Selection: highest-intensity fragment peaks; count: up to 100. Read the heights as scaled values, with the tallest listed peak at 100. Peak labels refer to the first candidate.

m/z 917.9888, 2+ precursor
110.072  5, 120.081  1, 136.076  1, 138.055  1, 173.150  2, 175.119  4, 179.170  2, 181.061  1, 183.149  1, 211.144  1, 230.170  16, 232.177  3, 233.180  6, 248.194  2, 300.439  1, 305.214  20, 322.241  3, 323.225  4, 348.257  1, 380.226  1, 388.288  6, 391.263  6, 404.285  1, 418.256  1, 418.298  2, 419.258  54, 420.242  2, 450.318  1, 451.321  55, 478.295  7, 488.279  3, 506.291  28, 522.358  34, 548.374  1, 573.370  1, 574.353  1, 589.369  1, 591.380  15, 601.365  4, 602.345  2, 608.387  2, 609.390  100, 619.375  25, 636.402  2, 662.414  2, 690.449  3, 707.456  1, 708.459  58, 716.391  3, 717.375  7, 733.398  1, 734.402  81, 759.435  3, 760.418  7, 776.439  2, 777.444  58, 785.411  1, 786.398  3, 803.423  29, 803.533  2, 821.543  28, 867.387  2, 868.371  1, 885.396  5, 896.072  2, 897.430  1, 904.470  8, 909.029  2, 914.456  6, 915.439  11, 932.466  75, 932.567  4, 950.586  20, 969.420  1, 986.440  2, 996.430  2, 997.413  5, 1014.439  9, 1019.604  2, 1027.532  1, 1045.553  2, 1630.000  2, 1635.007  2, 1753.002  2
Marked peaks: 451.321 y1; 522.358 y2; 609.390 y3; 708.459 y4; 821.543 y5; 950.586 y6; 419.258 b1; 506.291 b2; 619.375 b3; 734.402 b4; 885.396 b5; 1014.439 b6; 690.449 y4-H2O; 803.533 y5-H2O; 932.567 y6-H2O; 488.279 b2-H2O; 601.365 b3-H2O; 602.345 b3-NH3; 716.391 b4-H2O; 717.375 b4-NH3; 867.387 b5-H2O; 868.371 b5-NH3; 996.430 b6-H2O; 997.413 b6-NH3; 391.263 a1; 478.295 a2; 591.380 a3; 986.440 a6; 305.214 tag ion
Candidate: (+304.21)-NSLDC(+47.98)EIVSAK(+304.21) (fairly high, 90%)
Chemical formula: C64[13C]14H133N15[15N]4O28S | Precursor mass error: -0.5 ppm | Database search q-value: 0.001 | Stretches of unproven order: none

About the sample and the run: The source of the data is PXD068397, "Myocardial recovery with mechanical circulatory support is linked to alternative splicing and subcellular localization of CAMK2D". Source organism: Homo sapiens. Heart tissue reduced/alkylated (TCEP, chloroacetamide), SP3 Lys-C/trypsin digestion, TiO2 then Fe-NTA phosphopeptide enrichment, TMTpro labelling, high-pH reversed-phase fractionation into 12 fractions, nanoLC C18 on Q Exactive HF-X, DDA top15 HCD. Enzyme: trypsin. MS/MS acquired on Q Exactive HF-X. Processing: isotope clusters collapsed and converted to charge 1; other peaks left as measured.